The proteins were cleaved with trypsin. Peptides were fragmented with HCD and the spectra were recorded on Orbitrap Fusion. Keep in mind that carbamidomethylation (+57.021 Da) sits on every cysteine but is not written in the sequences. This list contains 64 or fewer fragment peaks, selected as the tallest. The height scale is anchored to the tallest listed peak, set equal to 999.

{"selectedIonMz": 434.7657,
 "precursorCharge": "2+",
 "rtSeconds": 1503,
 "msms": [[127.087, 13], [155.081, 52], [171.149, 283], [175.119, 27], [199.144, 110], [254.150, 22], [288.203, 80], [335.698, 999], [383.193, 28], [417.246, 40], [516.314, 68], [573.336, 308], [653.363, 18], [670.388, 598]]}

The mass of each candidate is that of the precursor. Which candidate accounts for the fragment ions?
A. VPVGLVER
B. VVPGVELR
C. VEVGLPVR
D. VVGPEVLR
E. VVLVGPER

VVPGVELR, choice B. Ion matches (b and y): 3 for A, 8 for B, 1 for C, 6 for D and 4 for E.

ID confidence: 99%
Peak assignments:
  175.12 y1
  288.20 y2
  417.25 y3
  516.31 y4
  573.34 y5
  670.39 y6
  335.70 y6²⁺
  199.14 b2
  653.36 y6-NH3
  171.15 a2
  127.09 PG-CO internal
  155.08 PG internal
  254.15 VPG internal
  383.19 PGVE internal